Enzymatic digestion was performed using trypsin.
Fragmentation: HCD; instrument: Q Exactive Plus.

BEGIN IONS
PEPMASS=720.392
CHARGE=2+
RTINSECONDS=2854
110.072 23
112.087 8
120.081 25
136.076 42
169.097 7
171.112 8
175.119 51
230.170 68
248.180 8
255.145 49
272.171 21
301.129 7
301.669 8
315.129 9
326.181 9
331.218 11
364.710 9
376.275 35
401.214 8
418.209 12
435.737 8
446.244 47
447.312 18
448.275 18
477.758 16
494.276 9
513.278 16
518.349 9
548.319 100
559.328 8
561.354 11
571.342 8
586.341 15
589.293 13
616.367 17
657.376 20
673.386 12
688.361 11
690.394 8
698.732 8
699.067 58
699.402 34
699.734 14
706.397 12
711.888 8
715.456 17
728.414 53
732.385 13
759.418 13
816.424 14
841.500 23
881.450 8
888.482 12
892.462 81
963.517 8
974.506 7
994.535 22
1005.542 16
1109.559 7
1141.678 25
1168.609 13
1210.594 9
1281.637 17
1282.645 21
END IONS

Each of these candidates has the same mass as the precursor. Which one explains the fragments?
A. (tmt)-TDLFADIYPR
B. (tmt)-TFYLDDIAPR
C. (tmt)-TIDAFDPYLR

Option A. The matched b and y ions number 13 for A, 5 for B and 7 for C.

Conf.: near certain, 99%
Annotated peaks:
| m/z | ion |
|---|---|
| 548.319 | y4 |
| 892.462 | b6 |
| 230.170 | intact tag |
| 175.119 | y1 |
| 255.145 | y2-NH3 |
| 446.244 | b2 |
| 136.076 | Imm-Y |
| 120.081 | Imm-F |
| 994.535 | y8 |
| 272.171 | y2 |
| 1005.542 | b7 |
| 759.418 | b5-H2O |
| 1168.609 | b8 |
| 418.209 | y3-NH3 |
| 706.397 | b4 |
| 331.218 | b1 |
| 559.328 | b3 |
| 881.450 | y7 |
| 112.087 | Imm-R-NH3 |
| 1109.559 | y9 |